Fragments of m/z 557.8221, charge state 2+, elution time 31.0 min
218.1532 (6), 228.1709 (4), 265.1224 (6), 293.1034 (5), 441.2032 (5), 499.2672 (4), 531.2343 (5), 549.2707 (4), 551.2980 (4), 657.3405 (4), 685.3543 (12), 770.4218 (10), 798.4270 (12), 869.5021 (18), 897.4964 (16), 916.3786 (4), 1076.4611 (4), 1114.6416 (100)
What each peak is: y2 (218.1532), b4 (499.2672), b5 (685.3543), b6 (798.4270), b7 (897.4964), a7 (869.5021), precursor (1114.6416)
Possible sequences: {"RNEVWLVKA": "high"}
Modified residues: none
Chemical formula: C51H83N15O13
Precursor error: +0.2 ppm
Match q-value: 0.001
Source protein: Heme-binding protein 1 (Hebp1, Q9R257)
Location: 182-190
Organism: Mus musculus
Neutral mass: 1113.630 Da
Order taken from the database: R1-V4, K8-A9

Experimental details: Species of origin: Mus musculus. Protein cleavage by trypsin. Instrument | TripleTOF 5600.